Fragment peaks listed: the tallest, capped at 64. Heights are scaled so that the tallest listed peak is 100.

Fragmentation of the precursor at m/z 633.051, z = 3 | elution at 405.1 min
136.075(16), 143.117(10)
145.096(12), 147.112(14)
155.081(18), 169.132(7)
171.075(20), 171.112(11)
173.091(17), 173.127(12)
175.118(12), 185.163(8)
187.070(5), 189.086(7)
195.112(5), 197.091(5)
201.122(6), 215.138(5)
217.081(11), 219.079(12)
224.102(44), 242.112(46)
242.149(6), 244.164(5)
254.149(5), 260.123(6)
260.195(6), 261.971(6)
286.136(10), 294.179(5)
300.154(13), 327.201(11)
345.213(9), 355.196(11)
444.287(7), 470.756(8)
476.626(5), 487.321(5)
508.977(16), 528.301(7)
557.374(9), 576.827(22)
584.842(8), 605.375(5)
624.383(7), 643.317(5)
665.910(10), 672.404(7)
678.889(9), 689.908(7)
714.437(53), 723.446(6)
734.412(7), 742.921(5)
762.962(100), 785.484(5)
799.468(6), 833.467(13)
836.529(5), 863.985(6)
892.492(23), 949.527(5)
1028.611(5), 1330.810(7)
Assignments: 143.117: AV-CO internal, 145.096: a2, 147.112: y1, 155.081: b2-H2O, 171.075: TS-H2O internal, 171.112: AV internal, 173.091: b2, 173.127: SL-CO internal, 189.086: TS internal, 195.112: PP internal, 201.122: SL internal, 242.112: b3-H2O, 244.164: y4^2, 260.123: b3, 260.195: y2, 294.179: PPV internal, 355.196: b4-H2O, 487.321: y4, 624.383: y5, 665.910: y12^2, 714.437: y13^2, 723.446: y6, 762.962: y14^2, 836.529: y7, 1330.810: y12
First choice: ATSLPPPVQAVIVHNILK
Assignment confidence: 90%
Molecular formula: C88H149N23O23 | Calculated mass: 1896.1197 Da | Share of listed intensity explained: 52% | Protein match: AP-3 complex subunit delta (TRIADDRAFT_29995, B3S667) | Residues: 499-516

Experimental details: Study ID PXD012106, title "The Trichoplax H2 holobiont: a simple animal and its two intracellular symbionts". The sample was taken from Trichoplax sp. H2. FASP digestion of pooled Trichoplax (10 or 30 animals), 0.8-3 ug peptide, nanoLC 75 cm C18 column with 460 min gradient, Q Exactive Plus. Sample details: material: whole animals. The proteins were cleaved with trypsin. Fragmentation used: HCD.